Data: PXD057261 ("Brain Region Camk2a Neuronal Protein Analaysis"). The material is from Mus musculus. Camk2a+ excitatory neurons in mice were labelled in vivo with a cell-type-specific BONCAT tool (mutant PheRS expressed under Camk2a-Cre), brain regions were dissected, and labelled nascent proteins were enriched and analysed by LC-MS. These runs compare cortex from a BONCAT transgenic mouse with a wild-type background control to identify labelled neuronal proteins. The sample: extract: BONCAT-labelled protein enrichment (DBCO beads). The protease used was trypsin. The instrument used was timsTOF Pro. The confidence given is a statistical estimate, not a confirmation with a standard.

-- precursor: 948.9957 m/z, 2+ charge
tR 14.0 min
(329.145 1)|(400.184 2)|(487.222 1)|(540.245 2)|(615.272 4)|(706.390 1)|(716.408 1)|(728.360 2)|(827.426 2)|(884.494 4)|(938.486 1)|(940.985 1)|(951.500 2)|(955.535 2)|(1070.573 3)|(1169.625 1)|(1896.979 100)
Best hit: [Formyl]-QTAASAGLVDAPAPSAASRK, probability 40%
Neutral mass: 1895.977 Da
Annotated peaks:
  1896.979 p
  884.494 y9
  615.272 b7
  1070.573 y11
  955.535 y10
  400.184 b4
  728.360 b8
  827.426 b9
  540.245 b6-H2O
  329.145 b3
  716.408 y7
  487.222 b5
  1169.625 y12